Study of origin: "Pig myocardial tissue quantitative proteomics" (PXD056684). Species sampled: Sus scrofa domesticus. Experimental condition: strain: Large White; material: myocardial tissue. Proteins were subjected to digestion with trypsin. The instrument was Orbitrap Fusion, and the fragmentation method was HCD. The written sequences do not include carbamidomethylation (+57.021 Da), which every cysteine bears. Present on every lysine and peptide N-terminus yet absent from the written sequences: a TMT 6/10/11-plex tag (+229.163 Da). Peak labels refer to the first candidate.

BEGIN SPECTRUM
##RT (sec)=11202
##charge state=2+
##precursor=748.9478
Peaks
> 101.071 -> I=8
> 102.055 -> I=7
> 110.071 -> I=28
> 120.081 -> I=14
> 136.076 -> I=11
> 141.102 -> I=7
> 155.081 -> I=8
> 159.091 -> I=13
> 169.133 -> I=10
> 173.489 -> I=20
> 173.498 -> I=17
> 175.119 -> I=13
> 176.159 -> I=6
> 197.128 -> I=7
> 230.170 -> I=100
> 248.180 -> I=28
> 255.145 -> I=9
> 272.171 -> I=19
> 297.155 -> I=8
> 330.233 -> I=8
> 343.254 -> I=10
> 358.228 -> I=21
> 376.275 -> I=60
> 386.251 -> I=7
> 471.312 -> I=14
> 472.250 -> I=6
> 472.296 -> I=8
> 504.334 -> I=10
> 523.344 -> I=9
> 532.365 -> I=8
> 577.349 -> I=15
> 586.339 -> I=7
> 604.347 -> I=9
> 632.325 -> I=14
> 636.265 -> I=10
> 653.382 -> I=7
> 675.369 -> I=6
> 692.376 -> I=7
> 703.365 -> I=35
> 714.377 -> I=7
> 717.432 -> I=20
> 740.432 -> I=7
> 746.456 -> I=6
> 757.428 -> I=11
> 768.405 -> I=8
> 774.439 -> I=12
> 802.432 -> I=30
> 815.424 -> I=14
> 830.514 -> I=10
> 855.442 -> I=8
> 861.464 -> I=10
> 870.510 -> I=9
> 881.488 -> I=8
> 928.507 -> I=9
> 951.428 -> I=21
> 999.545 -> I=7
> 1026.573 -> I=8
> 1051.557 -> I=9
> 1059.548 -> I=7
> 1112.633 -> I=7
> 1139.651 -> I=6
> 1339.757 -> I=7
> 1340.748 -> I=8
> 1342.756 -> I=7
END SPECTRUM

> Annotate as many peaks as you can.
m/z 376.28: y1 +K
m/z 523.34: y2 +F
m/z 1026.57: y6
m/z 358.23: b1 +Q
m/z 471.31: b2 +L
m/z 861.46: b5 +FEN
m/z 330.23: a1
m/z 740.43: precursor-NH3^2
m/z 101.07: Q immonium
m/z 102.06: E immonium
m/z 120.08: F immonium
m/z 230.17: intact tag

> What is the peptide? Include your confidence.
QLFENLFK
Confidence in the match: 99%
Other possibilities: -